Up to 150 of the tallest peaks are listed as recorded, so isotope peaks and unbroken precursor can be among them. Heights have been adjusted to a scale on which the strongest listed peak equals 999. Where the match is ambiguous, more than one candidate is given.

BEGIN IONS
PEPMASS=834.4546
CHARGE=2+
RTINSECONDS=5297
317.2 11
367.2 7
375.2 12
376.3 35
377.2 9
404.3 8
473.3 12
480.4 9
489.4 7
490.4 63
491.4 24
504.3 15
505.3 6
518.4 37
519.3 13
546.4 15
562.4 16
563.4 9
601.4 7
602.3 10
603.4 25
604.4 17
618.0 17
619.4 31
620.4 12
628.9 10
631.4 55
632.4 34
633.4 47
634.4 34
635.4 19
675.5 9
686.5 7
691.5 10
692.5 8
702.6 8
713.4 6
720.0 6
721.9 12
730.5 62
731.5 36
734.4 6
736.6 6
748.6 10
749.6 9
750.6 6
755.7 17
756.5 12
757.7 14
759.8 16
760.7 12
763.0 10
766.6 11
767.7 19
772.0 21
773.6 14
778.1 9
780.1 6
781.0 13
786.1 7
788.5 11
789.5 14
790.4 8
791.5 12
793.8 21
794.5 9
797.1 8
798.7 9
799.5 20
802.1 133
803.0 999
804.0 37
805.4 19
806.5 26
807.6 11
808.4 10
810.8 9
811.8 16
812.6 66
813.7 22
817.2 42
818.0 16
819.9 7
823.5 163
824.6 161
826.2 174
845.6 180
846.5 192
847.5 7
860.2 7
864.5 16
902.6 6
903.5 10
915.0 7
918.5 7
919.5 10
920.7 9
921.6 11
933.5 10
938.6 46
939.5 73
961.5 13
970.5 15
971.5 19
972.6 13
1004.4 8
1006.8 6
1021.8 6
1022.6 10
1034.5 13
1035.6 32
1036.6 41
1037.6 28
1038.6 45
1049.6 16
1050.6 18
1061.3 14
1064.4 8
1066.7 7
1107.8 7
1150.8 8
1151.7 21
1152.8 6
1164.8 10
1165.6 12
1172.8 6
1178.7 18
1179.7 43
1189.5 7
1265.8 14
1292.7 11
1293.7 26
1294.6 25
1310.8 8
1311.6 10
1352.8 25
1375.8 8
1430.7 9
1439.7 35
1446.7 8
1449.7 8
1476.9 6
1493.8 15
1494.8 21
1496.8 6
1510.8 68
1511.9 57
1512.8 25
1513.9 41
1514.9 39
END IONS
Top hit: [TMT6plex]-SSNLVDGFENK[TMT6plex]
Probability: 0.99
Elemental formula: C67[13C]8H120N16[15N]2O24
Monoisotopic mass: 1666.8932 Da
Explained intensity: 19%
Bonds covered: 5 of 10
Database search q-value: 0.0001
Protein: Protein FAM200C (FAM200C, Q8IZ13)
Location: 358-368
Taxon: Homo sapiens
Observed mass: 1666.895 Da
Order taken from the database: S1-N3, G7-F8, E9-K11
Fragment ions: b3 (518.4), b3 iso1 (519.3), a4 (603.4), y3 (619.4), y3 iso1 (620.4), b4 (631.4), b5 (730.5), b5 iso1 (731.5), y5-NH3 (806.5), y5-NH3 iso1 (807.6), y5 (823.5), precursor-NH3^2+ (826.2), b6 (845.6), y6 (938.6)

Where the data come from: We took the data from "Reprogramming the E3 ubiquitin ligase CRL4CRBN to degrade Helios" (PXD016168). Sample organism: Homo sapiens. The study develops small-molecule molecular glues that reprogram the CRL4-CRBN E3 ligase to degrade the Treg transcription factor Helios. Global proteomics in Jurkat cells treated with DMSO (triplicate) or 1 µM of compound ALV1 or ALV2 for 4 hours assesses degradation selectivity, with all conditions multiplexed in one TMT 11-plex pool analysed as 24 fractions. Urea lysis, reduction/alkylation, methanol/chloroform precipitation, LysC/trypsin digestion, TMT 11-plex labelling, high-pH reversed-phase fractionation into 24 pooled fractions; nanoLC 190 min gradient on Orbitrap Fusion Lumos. Sample conditions: run type: fraction series; strain: Jurkat; material: cells; health: T-cell acute lymphoblastic leukemia cell line; time: 4 hours; tmt channels: vehicle (DMSO) x3, ALV1 1 µM, ALV2 1 µM; fraction: 14. Protein digestion was performed with trypsin. Measured on Orbitrap Fusion Lumos (CID). Fragment m/z values are accurate only to about 0.5.